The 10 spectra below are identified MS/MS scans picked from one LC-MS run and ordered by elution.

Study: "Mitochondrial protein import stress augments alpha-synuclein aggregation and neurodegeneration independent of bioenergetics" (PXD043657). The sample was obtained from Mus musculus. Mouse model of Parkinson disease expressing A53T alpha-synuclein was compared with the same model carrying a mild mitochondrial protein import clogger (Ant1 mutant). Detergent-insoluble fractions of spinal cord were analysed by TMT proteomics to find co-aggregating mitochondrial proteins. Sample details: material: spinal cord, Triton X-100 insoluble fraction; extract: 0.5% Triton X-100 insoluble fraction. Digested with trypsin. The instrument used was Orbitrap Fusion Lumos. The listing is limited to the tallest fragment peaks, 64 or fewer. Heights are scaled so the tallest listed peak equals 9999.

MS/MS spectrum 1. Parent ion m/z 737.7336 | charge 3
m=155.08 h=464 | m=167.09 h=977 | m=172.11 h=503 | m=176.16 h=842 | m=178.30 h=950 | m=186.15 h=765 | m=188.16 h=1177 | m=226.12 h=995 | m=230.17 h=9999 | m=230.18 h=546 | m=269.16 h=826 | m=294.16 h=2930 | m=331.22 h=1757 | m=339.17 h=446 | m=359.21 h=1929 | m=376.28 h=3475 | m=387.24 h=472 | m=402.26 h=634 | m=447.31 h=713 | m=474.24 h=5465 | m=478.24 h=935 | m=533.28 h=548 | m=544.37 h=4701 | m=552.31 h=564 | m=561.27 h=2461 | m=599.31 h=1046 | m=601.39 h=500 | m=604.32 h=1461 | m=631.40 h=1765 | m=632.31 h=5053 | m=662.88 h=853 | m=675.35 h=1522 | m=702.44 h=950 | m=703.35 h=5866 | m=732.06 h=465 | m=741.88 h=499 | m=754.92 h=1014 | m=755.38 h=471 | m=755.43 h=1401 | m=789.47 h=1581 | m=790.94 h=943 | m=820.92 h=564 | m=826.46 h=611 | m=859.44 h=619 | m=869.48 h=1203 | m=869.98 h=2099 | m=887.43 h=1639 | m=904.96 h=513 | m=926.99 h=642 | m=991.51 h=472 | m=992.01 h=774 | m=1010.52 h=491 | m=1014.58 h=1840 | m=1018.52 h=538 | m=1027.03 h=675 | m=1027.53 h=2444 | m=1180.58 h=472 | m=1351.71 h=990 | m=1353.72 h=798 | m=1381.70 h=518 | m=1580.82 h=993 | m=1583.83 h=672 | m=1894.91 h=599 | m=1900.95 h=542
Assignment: (tmt)-EN(deam)SAAPSPGRPQSASPAK(tmt) (99%)
Mods: a TMT 6/10/11-plex tag on the N-terminus, deamidation on N2 and a TMT 6/10/11-plex tag on K18; Taxon: Mus musculus
Labelled peaks:
  376.28 y1+
  447.31 y2+
  544.37 y3+
  631.40 y4+
  702.44 y5+
  789.47 y6+
  1014.58 y8+
  662.88 y11++
  754.92 y13++
  869.48 y16++
  926.99 y17++
  359.21 b1+
  474.24 b2+
  561.27 b3+
  632.31 b4+
  703.35 b5+
  887.43 b7+
  599.31 b10++
  755.38 b13++
  1180.58 b10-NH3+
  331.22 a1+
  533.28 a3+
  604.32 a4+
  675.35 a5+
  859.44 a7+
  155.08 int(PG)
  226.12 int(PQ)
  339.17 int(PSPG)
  230.17 tag ion
  755.43 y13++ M+1
  869.98 y16++ M+1

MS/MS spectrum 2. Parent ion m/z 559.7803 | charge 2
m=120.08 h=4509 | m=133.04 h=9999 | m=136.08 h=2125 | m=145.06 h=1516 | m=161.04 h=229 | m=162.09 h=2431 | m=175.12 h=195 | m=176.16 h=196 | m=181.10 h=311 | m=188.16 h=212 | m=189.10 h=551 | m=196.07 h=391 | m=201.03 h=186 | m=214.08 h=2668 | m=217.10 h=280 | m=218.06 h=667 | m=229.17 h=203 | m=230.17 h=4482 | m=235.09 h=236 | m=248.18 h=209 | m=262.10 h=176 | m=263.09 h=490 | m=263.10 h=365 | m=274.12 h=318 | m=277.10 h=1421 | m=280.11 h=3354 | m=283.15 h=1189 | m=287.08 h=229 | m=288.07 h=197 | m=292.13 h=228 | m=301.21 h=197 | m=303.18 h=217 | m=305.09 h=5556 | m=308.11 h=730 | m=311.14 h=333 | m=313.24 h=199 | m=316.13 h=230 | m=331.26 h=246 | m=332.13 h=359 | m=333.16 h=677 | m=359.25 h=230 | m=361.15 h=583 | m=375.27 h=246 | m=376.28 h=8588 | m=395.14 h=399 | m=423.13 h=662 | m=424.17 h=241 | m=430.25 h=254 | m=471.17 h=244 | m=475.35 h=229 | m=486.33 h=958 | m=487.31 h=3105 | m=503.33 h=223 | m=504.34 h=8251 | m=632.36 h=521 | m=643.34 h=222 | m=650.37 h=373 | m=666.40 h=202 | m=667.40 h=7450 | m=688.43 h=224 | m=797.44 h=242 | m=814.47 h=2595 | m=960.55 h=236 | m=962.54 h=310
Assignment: SGC(cam)FYQK(tmt) (98%)
Mods: carbamidomethylation on C3 and a TMT 6/10/11-plex tag on K7; Taxon: Mus musculus
Labelled peaks:
  376.28 y1+
  504.34 y2+
  667.40 y3+
  814.47 y4+
  145.06 b2+
  305.09 b3+
  359.25 y1-NH3+
  486.33 y2-H2O+
  487.31 y2-NH3+
  650.37 y3-NH3+
  797.44 y4-NH3+
  287.08 b3-H2O+
  277.10 a3+
  218.06 int(GC(cam))
  280.11 int(C(cam)F-CO)
  283.15 int(FY-CO)
  292.13 int(YQ)
  308.11 int(C(cam)F)
  311.14 int(FY)
  471.17 int(C(cam)FY)
  120.08 imm(F)
  133.04 imm(C(cam))
  136.08 imm(Y)
  230.17 tag ion

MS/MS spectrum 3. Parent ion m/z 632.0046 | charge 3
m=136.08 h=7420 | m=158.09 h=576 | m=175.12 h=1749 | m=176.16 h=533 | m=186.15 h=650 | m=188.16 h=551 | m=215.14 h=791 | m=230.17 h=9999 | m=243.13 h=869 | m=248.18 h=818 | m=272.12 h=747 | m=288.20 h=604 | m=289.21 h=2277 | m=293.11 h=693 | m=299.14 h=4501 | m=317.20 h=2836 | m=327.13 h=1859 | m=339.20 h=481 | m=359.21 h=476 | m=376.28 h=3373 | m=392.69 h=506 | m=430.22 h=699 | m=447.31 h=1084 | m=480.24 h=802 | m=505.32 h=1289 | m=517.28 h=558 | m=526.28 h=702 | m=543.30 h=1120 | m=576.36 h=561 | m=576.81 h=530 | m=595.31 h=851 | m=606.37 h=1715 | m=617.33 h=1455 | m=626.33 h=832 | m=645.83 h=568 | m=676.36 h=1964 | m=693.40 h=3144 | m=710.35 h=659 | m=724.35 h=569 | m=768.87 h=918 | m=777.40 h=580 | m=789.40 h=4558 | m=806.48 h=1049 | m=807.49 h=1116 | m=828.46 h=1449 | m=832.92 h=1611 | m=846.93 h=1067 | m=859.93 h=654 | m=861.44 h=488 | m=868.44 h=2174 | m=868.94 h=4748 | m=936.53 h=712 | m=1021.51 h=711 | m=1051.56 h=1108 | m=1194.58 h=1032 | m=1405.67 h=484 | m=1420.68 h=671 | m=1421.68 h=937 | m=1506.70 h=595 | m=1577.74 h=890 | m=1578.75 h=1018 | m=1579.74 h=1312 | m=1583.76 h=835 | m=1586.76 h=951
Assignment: (tmt)-SPEAQTPVQEEAK(tmt) with a sodium ion in place of a proton (+21.982 Da); the site is not settled (90%)
Taxon: Mus musculus
Labelled peaks:
  376.28 y1+
  447.31 y2+
  576.36 y3+
  1051.56 y7+
  526.28 y7++
  576.81 y8++
  676.36 y10++
  789.40 y12++
  317.20 b1+
  543.30 b3+
  710.35 y4-NH3+
  517.28 y7-H2O++
  289.21 a1+
  626.33 precursor-NH3+++
  230.17 tag ion

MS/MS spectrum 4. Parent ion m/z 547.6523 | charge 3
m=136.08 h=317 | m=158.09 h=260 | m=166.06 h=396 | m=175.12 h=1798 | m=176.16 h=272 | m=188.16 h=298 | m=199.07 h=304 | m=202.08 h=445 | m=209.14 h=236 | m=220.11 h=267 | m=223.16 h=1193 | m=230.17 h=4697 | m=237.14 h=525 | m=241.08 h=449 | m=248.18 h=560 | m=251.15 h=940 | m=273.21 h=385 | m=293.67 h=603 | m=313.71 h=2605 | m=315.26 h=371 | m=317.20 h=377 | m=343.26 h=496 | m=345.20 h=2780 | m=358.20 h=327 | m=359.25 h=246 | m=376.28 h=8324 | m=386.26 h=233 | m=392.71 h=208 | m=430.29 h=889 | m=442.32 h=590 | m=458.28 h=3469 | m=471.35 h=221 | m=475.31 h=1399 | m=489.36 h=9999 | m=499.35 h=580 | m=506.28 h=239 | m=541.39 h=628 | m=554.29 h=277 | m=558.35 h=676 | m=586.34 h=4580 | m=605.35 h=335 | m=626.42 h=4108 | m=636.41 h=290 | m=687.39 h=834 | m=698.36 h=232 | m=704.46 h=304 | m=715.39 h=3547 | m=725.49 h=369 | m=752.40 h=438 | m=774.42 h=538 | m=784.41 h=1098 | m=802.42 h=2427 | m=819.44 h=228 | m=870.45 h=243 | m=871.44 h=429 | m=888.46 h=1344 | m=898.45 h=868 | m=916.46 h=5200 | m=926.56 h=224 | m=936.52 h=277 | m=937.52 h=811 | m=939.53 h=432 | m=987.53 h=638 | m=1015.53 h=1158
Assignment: (tmt)-DLQESNVHLK(tmt) (99%)
Mods: a TMT 6/10/11-plex tag on the N-terminus and a TMT 6/10/11-plex tag on K10; Taxon: Mus musculus
Labelled peaks:
  376.28 y1+
  489.36 y2+
  626.42 y3+
  313.71 y3++
  725.49 y4+
  926.56 y6+
  345.20 b1+
  458.28 b2+
  586.34 b3+
  715.39 b4+
  802.42 b5+
  916.46 b6+
  1015.53 b7+
  359.25 y1-NH3+
  471.35 y2-H2O+
  698.36 b4-NH3+
  784.41 b5-H2O+
  898.45 b6-H2O+
  317.20 a1+
  430.29 a2+
  558.35 a3+
  687.39 a4+
  774.42 a5+
  888.46 a6+
  987.53 a7+
  202.08 int(SN)
  209.14 int(VH-CO)
  223.16 int(HL-CO)
  237.14 int(VH)
  251.15 int(HL)
  230.17 tag ion

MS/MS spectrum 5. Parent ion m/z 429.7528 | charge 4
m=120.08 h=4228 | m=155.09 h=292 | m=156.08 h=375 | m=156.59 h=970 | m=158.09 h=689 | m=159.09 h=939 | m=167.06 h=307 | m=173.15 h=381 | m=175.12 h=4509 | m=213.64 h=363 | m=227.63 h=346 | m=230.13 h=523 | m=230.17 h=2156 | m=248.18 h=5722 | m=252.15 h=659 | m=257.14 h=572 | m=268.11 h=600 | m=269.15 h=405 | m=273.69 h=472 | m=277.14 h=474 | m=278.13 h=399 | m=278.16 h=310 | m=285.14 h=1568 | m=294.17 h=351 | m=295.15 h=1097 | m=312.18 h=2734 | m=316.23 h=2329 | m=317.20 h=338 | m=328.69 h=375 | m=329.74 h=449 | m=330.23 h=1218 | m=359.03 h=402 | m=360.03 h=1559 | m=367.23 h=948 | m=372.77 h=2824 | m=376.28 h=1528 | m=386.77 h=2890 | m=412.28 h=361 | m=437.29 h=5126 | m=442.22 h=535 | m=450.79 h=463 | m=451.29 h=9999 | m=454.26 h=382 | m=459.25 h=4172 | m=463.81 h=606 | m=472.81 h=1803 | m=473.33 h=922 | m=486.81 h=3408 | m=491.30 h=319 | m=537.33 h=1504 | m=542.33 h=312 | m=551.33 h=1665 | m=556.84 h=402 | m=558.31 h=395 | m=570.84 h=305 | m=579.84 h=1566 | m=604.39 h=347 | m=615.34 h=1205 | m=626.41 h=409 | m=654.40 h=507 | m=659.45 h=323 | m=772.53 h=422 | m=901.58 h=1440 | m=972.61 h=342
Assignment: (tmt)-SHTGEAAAVRGAK(tmt) selected as M+3 (99%)
Mods: a TMT 6/10/11-plex tag on the N-terminus and a TMT 6/10/11-plex tag on K13; Taxon: Mus musculus
Labelled peaks:
  376.28 y1+
  901.58 y7+
  451.29 y7++
  972.61 y8+
  486.81 y8++
  551.33 y9++
  579.84 y10++
  317.20 b1+
  454.26 b2+
  227.63 b2++
  278.16 b3++
  442.22 b7++
  542.33 y9-H2O++
  570.84 y10-H2O++
  269.15 b3-H2O++
  230.17 tag ion

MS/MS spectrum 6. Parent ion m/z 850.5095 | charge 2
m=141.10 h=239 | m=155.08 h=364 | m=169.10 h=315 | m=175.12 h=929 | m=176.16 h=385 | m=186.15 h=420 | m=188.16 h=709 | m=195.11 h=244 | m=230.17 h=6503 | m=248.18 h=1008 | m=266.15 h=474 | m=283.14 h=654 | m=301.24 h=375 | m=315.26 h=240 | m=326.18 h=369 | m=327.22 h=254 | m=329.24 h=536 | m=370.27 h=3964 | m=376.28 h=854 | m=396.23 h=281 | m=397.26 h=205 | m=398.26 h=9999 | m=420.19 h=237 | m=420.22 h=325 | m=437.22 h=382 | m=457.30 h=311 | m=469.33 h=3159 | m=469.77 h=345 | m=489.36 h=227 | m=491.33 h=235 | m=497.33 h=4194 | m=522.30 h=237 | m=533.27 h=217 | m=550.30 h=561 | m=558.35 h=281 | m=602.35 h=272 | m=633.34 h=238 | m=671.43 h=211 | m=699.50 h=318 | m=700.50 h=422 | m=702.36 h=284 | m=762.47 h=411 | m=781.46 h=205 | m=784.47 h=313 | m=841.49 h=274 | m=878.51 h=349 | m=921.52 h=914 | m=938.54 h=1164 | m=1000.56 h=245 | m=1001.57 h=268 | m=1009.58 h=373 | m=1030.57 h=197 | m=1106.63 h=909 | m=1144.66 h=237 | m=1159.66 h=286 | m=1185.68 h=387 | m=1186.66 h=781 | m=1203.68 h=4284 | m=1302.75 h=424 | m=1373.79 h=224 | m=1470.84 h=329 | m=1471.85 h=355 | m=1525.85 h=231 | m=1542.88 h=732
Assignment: (tmt)-PAVPPAPGPGQLTLR (99%)
Mods: a TMT 6/10/11-plex tag on the N-terminus; Taxon: Mus musculus
Labelled peaks:
  175.12 y1+
  784.47 y7+
  841.49 y8+
  938.54 y9+
  469.77 y9++
  1009.58 y10+
  1106.63 y11+
  1203.68 y12+
  602.35 y12++
  1302.75 y13+
  1373.79 y14+
  327.22 b1+
  398.26 b2+
  497.33 b3+
  762.47 b6+
  921.52 y9-NH3+
  1185.68 y12-H2O+
  1186.66 y12-NH3+
  370.27 a2+
  469.33 a3+
  141.10 int(PA-CO)
  155.08 int(PG)
  169.10 int(PA)
  195.11 int(PP)
  266.15 int(PPA)
  283.14 int(PGQ)
  396.23 int(PGQL)
  420.22 int(PPAPG)
  437.22 int(PGPGQ)
  550.30 int(PGPGQL)
  230.17 tag ion

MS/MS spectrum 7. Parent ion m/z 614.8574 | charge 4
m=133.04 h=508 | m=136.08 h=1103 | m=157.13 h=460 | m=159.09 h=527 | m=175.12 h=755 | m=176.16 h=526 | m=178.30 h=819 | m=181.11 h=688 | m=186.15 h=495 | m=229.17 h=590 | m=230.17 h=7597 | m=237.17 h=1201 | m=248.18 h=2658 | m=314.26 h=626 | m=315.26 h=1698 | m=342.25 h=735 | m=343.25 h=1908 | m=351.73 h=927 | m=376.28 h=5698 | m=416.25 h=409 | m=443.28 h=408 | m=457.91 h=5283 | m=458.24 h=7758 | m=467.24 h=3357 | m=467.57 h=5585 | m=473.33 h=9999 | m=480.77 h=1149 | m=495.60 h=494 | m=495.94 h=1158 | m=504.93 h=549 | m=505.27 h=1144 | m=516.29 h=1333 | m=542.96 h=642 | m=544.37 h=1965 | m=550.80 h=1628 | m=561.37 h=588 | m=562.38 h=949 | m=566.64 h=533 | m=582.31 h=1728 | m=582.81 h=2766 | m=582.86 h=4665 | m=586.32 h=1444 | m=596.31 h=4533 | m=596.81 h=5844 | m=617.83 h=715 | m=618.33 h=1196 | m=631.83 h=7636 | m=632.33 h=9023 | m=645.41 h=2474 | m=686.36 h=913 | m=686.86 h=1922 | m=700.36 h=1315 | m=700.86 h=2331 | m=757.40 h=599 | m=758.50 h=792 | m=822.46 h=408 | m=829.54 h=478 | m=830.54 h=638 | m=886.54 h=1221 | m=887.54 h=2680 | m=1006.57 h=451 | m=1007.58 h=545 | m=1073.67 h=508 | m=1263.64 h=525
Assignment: (tmt)-K(tmt)DEEAC(cam)AHLLAITAPK(tmt) selected as M+2 (99%)
Mods: a TMT 6/10/11-plex tag on the N-terminus, a TMT 6/10/11-plex tag on K1, carbamidomethylation on C6 and a TMT 6/10/11-plex tag on K16; Taxon: Mus musculus
Labelled peaks:
  376.28 y1+
  473.33 y2+
  237.17 y2++
  544.37 y3+
  645.41 y4+
  758.50 y5+
  829.54 y6+
  351.73 b2++
  416.25 b3++
  480.77 b4++
  516.29 b5++
  596.31 b6++
  631.83 b7++
  700.36 b8++
  467.24 b8+++
  504.93 b9+++
  133.04 imm(C(cam))
  230.17 tag ion
  467.57 b8+++ M+1
  505.27 b9+++ M+1
  596.81 b6++ M+1
  632.33 b7++ M+1
  700.86 b8++ M+1
  830.54 y6+ M+1

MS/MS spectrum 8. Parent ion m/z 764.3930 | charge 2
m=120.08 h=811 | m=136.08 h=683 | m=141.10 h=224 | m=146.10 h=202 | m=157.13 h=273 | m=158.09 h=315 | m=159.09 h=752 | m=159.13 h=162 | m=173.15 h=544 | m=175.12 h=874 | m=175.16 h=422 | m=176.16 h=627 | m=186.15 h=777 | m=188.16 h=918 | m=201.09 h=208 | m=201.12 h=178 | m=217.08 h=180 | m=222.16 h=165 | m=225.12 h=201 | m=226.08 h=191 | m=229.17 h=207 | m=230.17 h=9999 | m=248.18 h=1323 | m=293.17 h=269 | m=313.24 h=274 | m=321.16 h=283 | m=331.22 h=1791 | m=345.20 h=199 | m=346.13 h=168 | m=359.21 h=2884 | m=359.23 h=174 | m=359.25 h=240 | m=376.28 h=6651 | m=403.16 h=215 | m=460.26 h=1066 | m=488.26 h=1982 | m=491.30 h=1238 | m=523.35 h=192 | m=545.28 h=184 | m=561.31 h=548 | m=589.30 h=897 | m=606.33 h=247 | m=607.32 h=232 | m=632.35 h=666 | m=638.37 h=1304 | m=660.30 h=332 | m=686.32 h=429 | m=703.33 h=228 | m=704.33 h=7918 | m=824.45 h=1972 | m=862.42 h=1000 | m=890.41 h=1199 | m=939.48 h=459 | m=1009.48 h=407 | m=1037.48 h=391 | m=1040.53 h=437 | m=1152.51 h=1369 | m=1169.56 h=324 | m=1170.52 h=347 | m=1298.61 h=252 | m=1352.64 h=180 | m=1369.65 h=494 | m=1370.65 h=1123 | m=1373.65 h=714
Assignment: (tmt)-EETDWFDK(tmt) (99%)
Mods: a TMT 6/10/11-plex tag on the N-terminus and a TMT 6/10/11-plex tag on K8
Labelled peaks:
  376.28 y1+
  491.30 y2+
  638.37 y3+
  824.45 y4+
  939.48 y5+
  1040.53 y6+
  1169.56 y7+
  359.21 b1+
  488.26 b2+
  589.30 b3+
  704.33 b4+
  890.41 b5+
  1037.48 b6+
  1152.51 b7+
  359.25 y1-NH3+
  686.32 b4-H2O+
  331.22 a1+
  460.26 a2+
  561.31 a3+
  862.42 a5+
  1009.48 a6+
  217.08 int(TD)
  346.13 int(ETD)
  403.16 int(TDW)
  120.08 imm(F)
  159.09 imm(W)
  230.17 tag ion

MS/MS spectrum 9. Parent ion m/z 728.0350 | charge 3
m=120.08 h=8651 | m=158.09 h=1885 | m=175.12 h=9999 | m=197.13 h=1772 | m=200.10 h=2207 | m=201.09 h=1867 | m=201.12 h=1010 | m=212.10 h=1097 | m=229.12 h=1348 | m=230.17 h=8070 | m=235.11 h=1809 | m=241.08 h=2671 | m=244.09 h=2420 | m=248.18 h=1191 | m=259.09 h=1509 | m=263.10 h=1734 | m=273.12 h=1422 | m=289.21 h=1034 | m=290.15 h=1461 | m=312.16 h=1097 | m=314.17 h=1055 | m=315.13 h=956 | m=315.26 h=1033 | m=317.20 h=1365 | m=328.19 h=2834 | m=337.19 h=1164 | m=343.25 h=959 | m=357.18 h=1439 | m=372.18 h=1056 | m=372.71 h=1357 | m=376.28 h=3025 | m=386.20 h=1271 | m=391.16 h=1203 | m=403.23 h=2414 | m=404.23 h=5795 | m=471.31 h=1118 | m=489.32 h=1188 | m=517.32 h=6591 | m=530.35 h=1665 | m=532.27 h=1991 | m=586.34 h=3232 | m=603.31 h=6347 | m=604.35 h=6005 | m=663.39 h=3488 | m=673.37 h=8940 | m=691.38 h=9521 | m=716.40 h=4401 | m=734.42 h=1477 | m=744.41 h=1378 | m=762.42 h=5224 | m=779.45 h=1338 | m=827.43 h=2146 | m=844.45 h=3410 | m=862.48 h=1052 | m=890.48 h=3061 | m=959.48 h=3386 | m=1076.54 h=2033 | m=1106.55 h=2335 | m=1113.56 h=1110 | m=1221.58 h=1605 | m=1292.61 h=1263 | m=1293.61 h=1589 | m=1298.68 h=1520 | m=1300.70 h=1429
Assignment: (tmt)-SSLSSAQADFN(deam)QLAELDR (99%)
Mods: a TMT 6/10/11-plex tag on the N-terminus and deamidation on N11; Taxon: Mus musculus
Labelled peaks:
  175.12 y1+
  290.15 y2+
  403.23 y3+
  532.27 y4+
  603.31 y5+
  716.40 y6+
  844.45 y7+
  959.48 y8+
  1106.55 y9+
  1221.58 y10+
  1292.61 y11+
  317.20 b1+
  404.23 b2+
  517.32 b3+
  604.35 b4+
  691.38 b5+
  762.42 b6+
  890.48 b7+
  1076.54 b9+
  158.09 y1-NH3+
  273.12 y2-NH3+
  386.20 y3-NH3+
  827.43 y7-NH3+
  586.34 b4-H2O+
  673.37 b5-H2O+
  744.41 b6-H2O+
  289.21 a1+
  489.32 a3+
  663.39 a5+
  734.42 a6+
  862.48 a7+
  200.10 int(AQ)
  201.09 int(AE)
  201.12 int(SL)
  229.12 int(LD)
  235.11 int(DF-CO)
  244.09 int(N(deam)Q)
  263.10 int(DF)
  314.17 int(LAE)
  315.13 int(QAD)
  357.18 int(N(deam)QL)
  391.16 int(FN(deam)Q)
  120.08 imm(F)
  230.17 tag ion
  1293.61 y11+ M+1

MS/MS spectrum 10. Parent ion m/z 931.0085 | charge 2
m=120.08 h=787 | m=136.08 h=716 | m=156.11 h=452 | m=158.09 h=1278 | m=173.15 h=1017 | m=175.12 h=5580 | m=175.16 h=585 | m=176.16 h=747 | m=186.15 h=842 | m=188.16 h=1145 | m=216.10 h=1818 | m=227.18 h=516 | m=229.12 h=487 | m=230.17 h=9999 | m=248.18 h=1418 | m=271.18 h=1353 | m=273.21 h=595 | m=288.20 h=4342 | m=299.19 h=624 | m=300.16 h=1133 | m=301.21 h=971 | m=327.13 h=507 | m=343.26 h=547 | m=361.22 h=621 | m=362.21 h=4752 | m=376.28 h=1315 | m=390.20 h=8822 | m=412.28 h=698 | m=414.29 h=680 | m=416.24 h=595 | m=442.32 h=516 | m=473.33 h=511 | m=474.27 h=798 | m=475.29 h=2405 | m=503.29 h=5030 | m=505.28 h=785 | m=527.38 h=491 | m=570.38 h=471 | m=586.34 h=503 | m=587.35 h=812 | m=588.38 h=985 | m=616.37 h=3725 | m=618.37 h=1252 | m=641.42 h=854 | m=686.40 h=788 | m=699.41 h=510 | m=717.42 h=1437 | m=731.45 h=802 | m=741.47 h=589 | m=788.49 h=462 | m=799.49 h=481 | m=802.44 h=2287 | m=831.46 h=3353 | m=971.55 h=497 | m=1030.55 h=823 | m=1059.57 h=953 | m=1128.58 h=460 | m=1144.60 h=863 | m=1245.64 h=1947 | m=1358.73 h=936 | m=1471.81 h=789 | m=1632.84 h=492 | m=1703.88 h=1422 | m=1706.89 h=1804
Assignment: (tmt)-C(cam)LITNVESQLGEIR (99%)
Mods: a TMT 6/10/11-plex tag on the N-terminus and carbamidomethylation on C1
Labelled peaks:
  175.12 y1+
  288.20 y2+
  474.27 y4+
  587.35 y5+
  802.44 y7+
  1030.55 y9+
  1144.60 y10+
  1245.64 y11+
  1358.73 y12+
  1471.81 y13+
  390.20 b1+
  503.29 b2+
  616.37 b3+
  717.42 b4+
  831.46 b5+
  1059.57 b7+
  158.09 y1-NH3+
  271.18 y2-NH3+
  699.41 b4-H2O+
  362.21 a1+
  475.29 a2+
  588.38 a3+
  216.10 int(TN)
  227.18 int(LI)
  229.12 int(VE)
  300.16 int(LGE)
  230.17 tag ion